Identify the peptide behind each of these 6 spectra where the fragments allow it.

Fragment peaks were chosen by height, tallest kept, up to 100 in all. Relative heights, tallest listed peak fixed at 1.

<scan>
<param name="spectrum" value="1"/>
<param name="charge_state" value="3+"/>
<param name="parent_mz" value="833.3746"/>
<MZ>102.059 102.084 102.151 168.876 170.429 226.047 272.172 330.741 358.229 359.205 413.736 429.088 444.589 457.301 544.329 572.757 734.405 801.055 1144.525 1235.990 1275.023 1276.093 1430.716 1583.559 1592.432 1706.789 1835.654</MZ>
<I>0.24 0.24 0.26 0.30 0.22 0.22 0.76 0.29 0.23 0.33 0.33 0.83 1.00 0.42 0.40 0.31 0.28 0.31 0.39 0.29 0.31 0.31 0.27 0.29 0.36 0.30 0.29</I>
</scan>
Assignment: (+229.16)-QVSPAGGAQC(+57.02)APHETHS(+79.97)DSPR
Confidence: 55%
Next best: (+229.16)-QVSPAGGAQC(+57.02)APHET(+79.97)HSDSPR (20%); (+229.16)-QVSPAGGAQC(+57.02)APHETHSDS(+79.97)PR (10%)
Ion assignments for the leading candidate: 272.172: y2, 358.229: b1, 359.205: y3, 457.301: b2, 544.329: b3, 572.757: y10-H3PO4²⁺

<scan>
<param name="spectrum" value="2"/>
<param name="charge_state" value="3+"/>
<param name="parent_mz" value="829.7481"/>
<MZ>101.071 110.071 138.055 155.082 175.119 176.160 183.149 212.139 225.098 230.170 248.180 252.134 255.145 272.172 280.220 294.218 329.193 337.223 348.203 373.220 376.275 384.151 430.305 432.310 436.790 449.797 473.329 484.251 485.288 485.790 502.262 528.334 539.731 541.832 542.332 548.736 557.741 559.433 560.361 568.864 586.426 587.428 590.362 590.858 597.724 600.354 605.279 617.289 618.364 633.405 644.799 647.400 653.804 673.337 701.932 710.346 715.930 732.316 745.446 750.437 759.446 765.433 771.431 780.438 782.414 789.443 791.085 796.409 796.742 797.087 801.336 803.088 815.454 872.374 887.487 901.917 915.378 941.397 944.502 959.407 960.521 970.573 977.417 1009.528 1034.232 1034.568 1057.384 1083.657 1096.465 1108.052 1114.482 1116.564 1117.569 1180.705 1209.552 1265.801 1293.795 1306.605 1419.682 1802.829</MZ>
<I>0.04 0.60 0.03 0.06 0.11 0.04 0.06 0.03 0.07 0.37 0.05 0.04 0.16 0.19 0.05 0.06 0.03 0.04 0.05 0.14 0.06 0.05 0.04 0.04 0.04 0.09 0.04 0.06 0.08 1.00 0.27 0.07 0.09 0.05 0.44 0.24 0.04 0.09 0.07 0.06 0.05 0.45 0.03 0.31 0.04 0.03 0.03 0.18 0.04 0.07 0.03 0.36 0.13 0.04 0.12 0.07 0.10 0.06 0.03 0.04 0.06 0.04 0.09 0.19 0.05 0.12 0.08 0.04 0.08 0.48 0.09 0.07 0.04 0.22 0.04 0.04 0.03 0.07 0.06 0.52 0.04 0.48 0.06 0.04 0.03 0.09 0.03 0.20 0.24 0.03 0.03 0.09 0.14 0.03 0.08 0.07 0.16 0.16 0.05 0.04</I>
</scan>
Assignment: (+229.16)-K(+229.16)PGGGDLPLHSAS(+79.97)DDETPR
Confidence: 99%
Next best: none
Share of listed intensity explained: 74%
Ion assignments: 110.071: Imm-H, 155.082: internal PG, 175.119: y1, 225.098: internal HS, 230.170: intact tag, 255.145: y2-NH3, 272.172: y2, 294.218: b1²⁺, 348.203: internal PLH, 373.220: y3, 384.151: internal PGGGD, 484.251: y4-H2O, 485.790: b6²⁺, 502.262: y4, 542.332: b7²⁺, 548.736: y10-H3PO4²⁺, 559.433: a1, 587.428: b1, 590.858: b8²⁺, 597.724: y10²⁺, 605.279: y11-H3PO4²⁺, 617.289: y5, 647.400: b9²⁺, 653.804: y12-H3PO4²⁺, 710.346: y13-H3PO4²⁺, 715.930: b10²⁺, 732.316: y6, 750.437: b11-H2O²⁺, 759.446: b11²⁺, 797.087: precursor-H3PO4³⁺, 801.336: y7-H3PO4, 872.374: y8-H3PO4, 901.917: y18-H3PO4²⁺, 944.502: b15-H3PO4²⁺, 959.407: y9-H3PO4, 970.573: b6, 1057.384: y9, 1083.657: b7, 1096.465: y10-H3PO4, 1180.705: b8, 1209.552: y11-H3PO4, 1265.801: a9, 1293.795: b9, 1306.605: y12-H3PO4, 1419.682: y13-H3PO4, 1802.829: y18-H3PO4

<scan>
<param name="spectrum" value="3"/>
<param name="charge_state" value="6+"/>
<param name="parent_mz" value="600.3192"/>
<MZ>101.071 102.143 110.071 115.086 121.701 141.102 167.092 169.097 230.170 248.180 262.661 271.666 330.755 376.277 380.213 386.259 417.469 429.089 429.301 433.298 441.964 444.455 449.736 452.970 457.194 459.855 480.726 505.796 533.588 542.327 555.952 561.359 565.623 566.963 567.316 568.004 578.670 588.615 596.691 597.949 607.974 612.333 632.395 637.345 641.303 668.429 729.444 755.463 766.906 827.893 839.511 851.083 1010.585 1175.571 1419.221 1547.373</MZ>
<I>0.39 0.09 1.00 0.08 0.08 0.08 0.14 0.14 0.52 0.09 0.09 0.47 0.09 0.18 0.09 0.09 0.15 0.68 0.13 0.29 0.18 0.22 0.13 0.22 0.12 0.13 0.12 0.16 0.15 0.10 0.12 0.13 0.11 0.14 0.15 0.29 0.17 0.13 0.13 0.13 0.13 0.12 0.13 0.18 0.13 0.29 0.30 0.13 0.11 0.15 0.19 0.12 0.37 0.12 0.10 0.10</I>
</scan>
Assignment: (+229.16)-RSS(+79.97)PSNRPPDGHGHQPAAAK(+229.16)PPSPAQGK(+229.16)
Confidence: 80%
Next best: (+229.16)-RS(+79.97)SPSNRPPDGHGHQPAAAK(+229.16)PPSPAQGK(+229.16) (10%)
Ion assignments for the leading candidate: 101.071: Imm-Q, 110.071: Imm-H, 230.170: intact tag, 271.666: b3-H3PO4²⁺, 376.277: y1, 433.298: y2, 505.796: y8²⁺, 542.327: b3-H3PO4, 561.359: y3, 597.949: b14³⁺, 632.395: y4, 668.429: internal PAAAK(+229.16), 729.444: y5, 755.463: y11²⁺, 827.893: b13²⁺, 839.511: y13²⁺, 1010.585: y8

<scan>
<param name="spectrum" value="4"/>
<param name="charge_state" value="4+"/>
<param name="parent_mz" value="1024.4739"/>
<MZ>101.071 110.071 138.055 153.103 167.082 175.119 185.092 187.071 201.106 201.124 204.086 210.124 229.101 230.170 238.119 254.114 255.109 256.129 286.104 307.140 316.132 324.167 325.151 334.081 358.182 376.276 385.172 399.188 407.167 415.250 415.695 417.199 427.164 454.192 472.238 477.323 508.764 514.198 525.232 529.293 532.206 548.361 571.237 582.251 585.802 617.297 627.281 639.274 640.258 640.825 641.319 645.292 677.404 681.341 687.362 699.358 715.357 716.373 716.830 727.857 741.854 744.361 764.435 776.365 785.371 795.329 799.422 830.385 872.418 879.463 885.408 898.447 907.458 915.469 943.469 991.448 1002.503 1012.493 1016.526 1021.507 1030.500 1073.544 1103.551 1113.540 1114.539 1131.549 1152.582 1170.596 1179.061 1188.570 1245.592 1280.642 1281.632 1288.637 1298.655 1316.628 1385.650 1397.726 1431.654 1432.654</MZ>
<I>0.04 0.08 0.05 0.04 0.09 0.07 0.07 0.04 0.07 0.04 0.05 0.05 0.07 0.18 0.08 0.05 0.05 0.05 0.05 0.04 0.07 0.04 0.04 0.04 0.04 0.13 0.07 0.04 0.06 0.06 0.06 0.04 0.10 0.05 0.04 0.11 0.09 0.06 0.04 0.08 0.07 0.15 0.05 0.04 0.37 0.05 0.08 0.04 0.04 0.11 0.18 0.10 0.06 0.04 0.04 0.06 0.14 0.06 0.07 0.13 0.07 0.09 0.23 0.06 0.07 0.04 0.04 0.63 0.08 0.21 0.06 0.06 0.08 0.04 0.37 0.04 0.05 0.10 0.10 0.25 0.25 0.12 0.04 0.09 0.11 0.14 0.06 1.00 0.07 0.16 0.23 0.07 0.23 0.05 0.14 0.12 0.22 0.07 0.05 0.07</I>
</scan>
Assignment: (+229.16)-GQNGEDLSTGGAS(+79.97)PSAEGEPMSESLVQPGHDSEATK(+229.16)
Confidence: 95%
Next best: none
Share of listed intensity explained: 79%
Ion assignments: 101.071: Imm-Q, 110.071: Imm-H, 167.082: internal PS-H2O, 185.092: internal PS, 187.071: internal GE, 201.106: internal PM-CO, 201.124: internal LS, 229.101: internal PM, 230.170: intact tag, 238.119: internal PSA-H2O, 256.129: internal PSA, 316.132: internal PMS, 376.276: y1, 385.172: internal PSAE, 407.167: internal PGHD, 415.250: b2, 417.199: internal DLST, 477.323: y2, 508.764: y7²⁺, 529.293: b3, 532.206: internal PMSES, 548.361: y3, 571.237: internal PSAEGE, 585.802: y9²⁺, 640.825: y10-H2O²⁺, 641.319: y10-NH3²⁺, 645.292: internal PMSESL, 677.404: y4, 681.341: y17³⁺, 687.362: a5, 715.357: b5, 764.435: y5, 799.422: y13²⁺, 830.385: b6, 879.463: y6, 898.447: y15-H2O²⁺, 907.458: y15²⁺, 915.469: a7, 943.469: b7, 1002.503: a8, 1012.493: b8-H2O, 1016.526: y7, 1021.507: y17²⁺, 1030.500: b8, 1073.544: y8, 1103.551: a9, 1113.540: b9-H2O, 1114.539: y19²⁺, 1131.549: b9, 1152.582: y9-H2O, 1170.596: y9, 1179.061: y20²⁺, 1188.570: b10, 1245.592: b11, 1280.642: y10-H2O, 1281.632: y10-NH3, 1288.637: a12, 1298.655: y10, 1316.628: b12, 1385.650: b13-H3PO4, 1397.726: y11

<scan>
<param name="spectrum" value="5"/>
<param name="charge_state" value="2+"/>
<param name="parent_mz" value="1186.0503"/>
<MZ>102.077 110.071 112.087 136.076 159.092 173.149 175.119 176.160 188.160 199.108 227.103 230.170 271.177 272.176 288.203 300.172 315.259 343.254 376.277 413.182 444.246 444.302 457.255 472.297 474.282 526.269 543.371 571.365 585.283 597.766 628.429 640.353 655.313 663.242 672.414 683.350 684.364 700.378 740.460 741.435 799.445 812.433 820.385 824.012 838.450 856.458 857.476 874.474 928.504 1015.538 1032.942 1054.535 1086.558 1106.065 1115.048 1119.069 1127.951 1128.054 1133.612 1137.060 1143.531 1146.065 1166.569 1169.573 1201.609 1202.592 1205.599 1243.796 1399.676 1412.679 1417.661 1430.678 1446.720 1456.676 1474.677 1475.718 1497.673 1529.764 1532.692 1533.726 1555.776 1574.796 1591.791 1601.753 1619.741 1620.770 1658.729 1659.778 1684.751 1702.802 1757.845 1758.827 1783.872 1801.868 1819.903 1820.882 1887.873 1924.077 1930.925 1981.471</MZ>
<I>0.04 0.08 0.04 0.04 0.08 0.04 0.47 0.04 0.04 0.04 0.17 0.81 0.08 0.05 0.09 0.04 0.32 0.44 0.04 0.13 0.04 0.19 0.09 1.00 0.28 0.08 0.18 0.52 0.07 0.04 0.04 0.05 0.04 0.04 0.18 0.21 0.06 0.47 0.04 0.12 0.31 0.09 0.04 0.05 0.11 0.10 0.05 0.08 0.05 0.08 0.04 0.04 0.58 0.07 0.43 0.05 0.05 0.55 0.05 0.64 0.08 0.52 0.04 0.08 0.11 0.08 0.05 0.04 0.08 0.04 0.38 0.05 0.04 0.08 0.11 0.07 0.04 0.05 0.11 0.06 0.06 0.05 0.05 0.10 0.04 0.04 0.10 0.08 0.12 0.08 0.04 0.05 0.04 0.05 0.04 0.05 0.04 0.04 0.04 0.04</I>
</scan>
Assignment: (+229.16)-LEVTS(+79.97)DSEDASEVPEWLR
Confidence: 98%
Next best: none
Share of listed intensity explained: 62%
Ion assignments: 112.087: Imm-R-NH3, 159.092: Imm-W, 175.119: y1, 199.108: internal PE-CO, 227.103: internal PE, 230.170: intact tag, 271.177: y2-NH3, 272.176: internal WL-CO, 288.203: y2, 300.172: internal WL, 315.259: a1, 343.254: b1, 413.182: internal PEW, 444.302: a2, 457.255: y3-NH3, 472.297: b2, 474.282: y3, 526.269: internal PEWL, 543.371: a3, 571.365: b3, 672.414: b4, 683.350: y5-NH3, 700.378: y5, 741.435: b5-H3PO4, 799.445: y6, 856.458: b6-H3PO4, 1086.558: y9, 1137.060: precursor-H3PO4²⁺, 1417.661: y12, 1474.677: b12-H3PO4, 1532.692: y13

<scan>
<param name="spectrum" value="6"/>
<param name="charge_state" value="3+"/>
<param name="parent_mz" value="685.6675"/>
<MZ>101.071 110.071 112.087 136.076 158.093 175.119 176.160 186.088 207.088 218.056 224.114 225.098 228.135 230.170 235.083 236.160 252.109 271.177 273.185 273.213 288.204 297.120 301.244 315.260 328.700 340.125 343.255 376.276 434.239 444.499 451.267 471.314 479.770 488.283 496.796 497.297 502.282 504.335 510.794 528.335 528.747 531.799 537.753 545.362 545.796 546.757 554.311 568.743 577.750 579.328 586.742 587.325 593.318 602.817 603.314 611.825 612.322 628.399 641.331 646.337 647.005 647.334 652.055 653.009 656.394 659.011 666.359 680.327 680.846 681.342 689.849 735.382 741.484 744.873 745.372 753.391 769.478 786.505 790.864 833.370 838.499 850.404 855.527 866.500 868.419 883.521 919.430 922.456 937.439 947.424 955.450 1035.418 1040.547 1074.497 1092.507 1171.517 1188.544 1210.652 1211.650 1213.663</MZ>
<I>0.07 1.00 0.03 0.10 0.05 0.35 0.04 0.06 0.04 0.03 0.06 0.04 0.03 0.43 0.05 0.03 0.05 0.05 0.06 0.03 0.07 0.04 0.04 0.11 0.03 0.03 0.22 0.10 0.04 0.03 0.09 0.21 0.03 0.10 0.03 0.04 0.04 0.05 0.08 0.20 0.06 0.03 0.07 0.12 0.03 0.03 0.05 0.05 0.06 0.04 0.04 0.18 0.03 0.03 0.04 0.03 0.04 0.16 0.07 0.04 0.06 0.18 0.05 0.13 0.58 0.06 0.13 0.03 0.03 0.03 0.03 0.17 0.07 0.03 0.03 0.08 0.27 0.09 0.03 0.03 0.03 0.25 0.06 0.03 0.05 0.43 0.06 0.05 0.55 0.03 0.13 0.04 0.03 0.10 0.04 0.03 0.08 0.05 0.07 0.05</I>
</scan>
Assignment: (+229.16)-IQGQLNHSDS(+79.97)SQYIR
Confidence: 85%
Next best: (+229.16)-IQGQLNHS(+79.97)DSSQYIR (10%)
Share of listed intensity explained: 72%
Ion assignments for the leading candidate: 101.071: Imm-Q, 110.071: Imm-H, 112.087: Imm-R-NH3, 136.076: Imm-Y, 158.093: y1-NH3, 175.119: y1, 186.088: internal QG, 207.088: internal HS-H2O, 224.114: internal NH-CO, 225.098: internal HS, 228.135: internal LN, 230.170: intact tag, 252.109: internal NH, 271.177: y2-NH3, 288.204: y2, 315.260: a1, 340.125: internal HSD, 343.255: b1, 434.239: y3-NH3, 451.267: y3, 471.314: b2, 502.282: b7-NH3²⁺, 510.794: b7²⁺, 528.335: b3, 537.753: y9-H3PO4²⁺, 545.796: b8-NH3²⁺, 554.311: b8²⁺, 579.328: y4, 586.742: y9²⁺, 602.817: b9-H2O²⁺, 603.314: b9-NH3²⁺, 611.825: b9²⁺, 612.322: b9²⁺ iso1, 628.399: a4, 646.337: b10-H3PO4²⁺, 653.009: precursor-H3PO4³⁺, 656.394: b4, 666.359: y5, 689.849: b11-H3PO4²⁺, 735.382: y6-H3PO4, 741.484: a5, 769.478: b5, 850.404: y7-H3PO4, 855.527: a6, 866.500: b6-NH3, 883.521: b6, 937.439: y8-H3PO4, 1035.418: y8, 1074.497: y9-H3PO4, 1188.544: y10-H3PO4

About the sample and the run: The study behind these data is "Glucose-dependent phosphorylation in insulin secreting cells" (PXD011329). Sample from Rattus norvegicus. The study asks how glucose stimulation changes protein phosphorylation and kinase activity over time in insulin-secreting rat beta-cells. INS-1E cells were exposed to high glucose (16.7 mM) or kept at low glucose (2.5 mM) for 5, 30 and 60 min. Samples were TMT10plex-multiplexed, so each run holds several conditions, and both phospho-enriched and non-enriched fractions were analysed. Protease used: trypsin. Instrument: LTQ Orbitrap Elite.